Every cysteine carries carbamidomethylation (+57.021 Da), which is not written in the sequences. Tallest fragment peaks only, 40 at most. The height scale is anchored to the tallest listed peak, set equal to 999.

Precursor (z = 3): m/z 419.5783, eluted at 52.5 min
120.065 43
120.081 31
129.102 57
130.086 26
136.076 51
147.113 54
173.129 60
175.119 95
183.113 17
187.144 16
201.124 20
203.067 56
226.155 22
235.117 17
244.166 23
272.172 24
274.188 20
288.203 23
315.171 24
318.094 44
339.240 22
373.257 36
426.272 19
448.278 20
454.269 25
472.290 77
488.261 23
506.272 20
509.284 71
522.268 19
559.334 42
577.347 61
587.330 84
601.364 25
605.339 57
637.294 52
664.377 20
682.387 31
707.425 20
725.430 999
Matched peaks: y1 = 175.119; y2 = 274.188; y3 = 373.257; b4 = 426.272; y5 = 601.364
Match: KSPLTEEVVVR, 90%
Chemical formula: C55H97N15O18
Calculated mass: 1255.7136 Da
Share of listed intensity explained: 8%
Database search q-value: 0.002
From protein: NADP-dependent oxidoreductase domain-containing protein (g.31493, A0A1B6H089)

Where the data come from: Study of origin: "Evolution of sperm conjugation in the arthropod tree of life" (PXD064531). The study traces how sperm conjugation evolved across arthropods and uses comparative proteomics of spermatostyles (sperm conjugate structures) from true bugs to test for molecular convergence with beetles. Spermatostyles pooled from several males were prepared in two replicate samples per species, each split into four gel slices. Sample details: organism: Cuerna striata; material: spermatostyles (pooled from several males); extract: SDS-PAGE gel slice, in-gel tryptic digest; fraction: gel slice 4. The proteins were cleaved with trypsin. Instrument for these spectra: Orbitrap Fusion Lumos.